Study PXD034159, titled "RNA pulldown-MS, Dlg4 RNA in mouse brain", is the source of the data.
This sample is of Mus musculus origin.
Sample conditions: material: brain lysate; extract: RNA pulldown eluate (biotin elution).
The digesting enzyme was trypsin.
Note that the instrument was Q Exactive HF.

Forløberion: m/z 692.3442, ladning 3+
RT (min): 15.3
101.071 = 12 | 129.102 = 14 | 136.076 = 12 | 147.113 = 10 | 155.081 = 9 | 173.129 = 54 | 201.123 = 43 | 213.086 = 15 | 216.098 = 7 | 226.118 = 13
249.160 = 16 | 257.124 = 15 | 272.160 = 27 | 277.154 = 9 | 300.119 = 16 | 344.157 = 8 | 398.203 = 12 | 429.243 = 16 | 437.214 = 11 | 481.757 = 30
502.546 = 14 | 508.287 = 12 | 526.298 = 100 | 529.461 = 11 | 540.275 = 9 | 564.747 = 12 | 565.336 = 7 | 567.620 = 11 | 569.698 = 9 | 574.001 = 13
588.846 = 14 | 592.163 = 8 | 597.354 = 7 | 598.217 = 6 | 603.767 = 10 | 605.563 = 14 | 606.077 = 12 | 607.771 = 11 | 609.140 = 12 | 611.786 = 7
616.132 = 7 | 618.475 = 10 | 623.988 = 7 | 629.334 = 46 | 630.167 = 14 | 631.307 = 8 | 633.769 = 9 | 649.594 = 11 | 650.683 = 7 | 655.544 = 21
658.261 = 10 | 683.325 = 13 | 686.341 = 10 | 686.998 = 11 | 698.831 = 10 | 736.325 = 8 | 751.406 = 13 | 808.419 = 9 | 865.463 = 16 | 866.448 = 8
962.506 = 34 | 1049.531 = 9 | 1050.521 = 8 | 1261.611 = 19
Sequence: SLAASGAQQPDSPGGPQPPGQK
Posterior probability: 99%
Mods: none
Chemical formula: C87H139N27O32
Monoisotopic mass: 2074.0079 Da
Intensity explained: 55%
Backbone bonds with an ion: 12 of 21
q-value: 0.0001
Protein's organism: Mus musculus
Measured neutral mass: 2074.011 Da
Assignments:
| m/z | ion |
|---|---|
| 101.071 | immonium Q |
| 129.102 | y1-H2O |
| 147.113 | y1 |
| 155.081 | internal PG |
| 173.129 | a2 |
| 201.123 | b2 |
| 213.086 | internal PD |
| 216.098 | internal ASG |
| 226.118 | internal QP |
| 257.124 | internal QQ |
| 272.160 | b3 |
| 300.119 | internal PDS |
| 344.157 | internal SGAQ |
| 429.243 | y4 |
| 437.214 | internal PGGPQ |
| 481.757 | y10^2+ |
| 526.298 | y5 |
| 540.275 | b7-H2O |
| 631.307 | y13^2+ |
| 686.341 | b8 |
| 751.406 | y7 |
| 808.419 | y8 |
| 865.463 | y9 |
| 962.506 | y10 |
| 1049.531 | y11 |
| 1261.611 | y13 |